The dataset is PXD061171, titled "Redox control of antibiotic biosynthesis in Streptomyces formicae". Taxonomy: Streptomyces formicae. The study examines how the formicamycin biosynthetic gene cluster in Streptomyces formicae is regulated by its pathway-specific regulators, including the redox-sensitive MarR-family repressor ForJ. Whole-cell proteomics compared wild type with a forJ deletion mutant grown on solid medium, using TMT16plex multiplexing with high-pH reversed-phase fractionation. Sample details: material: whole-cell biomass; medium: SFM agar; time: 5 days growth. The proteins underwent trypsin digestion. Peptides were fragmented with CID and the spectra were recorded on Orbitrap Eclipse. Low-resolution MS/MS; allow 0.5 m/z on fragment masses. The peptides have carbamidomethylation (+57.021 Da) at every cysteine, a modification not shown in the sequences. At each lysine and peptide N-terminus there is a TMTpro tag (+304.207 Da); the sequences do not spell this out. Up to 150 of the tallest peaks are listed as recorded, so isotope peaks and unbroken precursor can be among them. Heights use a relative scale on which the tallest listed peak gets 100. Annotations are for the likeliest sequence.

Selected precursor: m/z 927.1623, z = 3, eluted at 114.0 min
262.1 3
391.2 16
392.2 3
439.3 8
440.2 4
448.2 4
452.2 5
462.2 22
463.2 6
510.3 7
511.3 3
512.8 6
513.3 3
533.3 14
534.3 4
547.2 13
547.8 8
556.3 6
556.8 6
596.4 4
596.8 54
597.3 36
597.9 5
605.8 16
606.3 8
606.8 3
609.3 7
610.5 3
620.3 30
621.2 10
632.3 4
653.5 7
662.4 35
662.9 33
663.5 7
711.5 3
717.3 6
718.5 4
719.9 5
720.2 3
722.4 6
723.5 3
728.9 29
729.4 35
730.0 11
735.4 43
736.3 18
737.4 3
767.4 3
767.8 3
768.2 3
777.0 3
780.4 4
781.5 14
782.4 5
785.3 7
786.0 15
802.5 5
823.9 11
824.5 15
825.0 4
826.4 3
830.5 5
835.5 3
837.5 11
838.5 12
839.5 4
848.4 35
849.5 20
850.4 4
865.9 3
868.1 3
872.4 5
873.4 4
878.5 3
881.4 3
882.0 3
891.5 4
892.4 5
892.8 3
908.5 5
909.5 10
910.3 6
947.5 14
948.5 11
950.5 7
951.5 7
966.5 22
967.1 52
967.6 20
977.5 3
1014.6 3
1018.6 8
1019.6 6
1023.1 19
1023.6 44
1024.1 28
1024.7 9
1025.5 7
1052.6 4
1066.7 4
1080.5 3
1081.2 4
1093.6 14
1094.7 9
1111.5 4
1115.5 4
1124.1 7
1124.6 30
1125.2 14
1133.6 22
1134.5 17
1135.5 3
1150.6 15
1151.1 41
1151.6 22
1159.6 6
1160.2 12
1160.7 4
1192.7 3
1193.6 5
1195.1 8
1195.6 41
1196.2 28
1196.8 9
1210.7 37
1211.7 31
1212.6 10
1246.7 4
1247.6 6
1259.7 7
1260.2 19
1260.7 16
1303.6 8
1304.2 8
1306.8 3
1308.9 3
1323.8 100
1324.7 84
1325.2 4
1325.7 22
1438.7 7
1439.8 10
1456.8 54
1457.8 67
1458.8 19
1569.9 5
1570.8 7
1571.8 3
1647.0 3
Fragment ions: 262.1 [y2], 391.2 [y3], 462.2 [y4], 533.3 [y5], 620.3 [y6], 735.4 [y7], 848.4 [y8], 947.5 [y9], 1018.6 [y10], 1133.6 [y11], 1246.7 [y12], 1456.8 [y14], 728.9 [y14 2+], 1569.9 [y15], 452.2 [b1], 781.5 [b4], 838.5 [b5], 1111.5 [b8], 1210.7 [b9], 605.8 [b9 2+], 1323.8 [b10], 662.4 [b10 2+], 767.4 [b12 2+], 1647.0 [b13], 823.9 [b13 2+], 966.5 [b16 2+], 1023.6 [b17 2+], 1124.6 [b19 2+], 1159.6 [b20 2+], 1195.6 [b21 2+], 1260.2 [b22 2+], 1303.6 [b23 2+], 717.3 [y7-H2O], 830.5 [y8-H2O], 1439.8 [y14-NH3], 1093.6 [b8-H2O], 1192.7 [b9-H2O], 1150.6 [b20-H2O 2+], 392.2 [y3 isotope], 463.2 [y4 isotope], 534.3 [y5 isotope], 621.2 [y6 isotope], 718.5 [y7-H2O isotope], 736.3 [y7 isotope], 782.4 [b4 isotope], 839.5 [b5 isotope], 849.5 [y8 isotope], 948.5 [y9 isotope], 1094.7 [b8-H2O isotope], 1134.5 [y11 isotope], 1211.7 [b9 isotope], 1324.7 [b10 isotope]
ID: FSLEGGESVIPLLDAVIDSAAESR (very strong, 99%)
Matched intensity: 51%; Cleavages seen: 18 of 23; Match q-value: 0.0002; Observed mass: 2778.465 Da; Order not fixed by the main ion series: S2-E4, G6-S8, P11-L12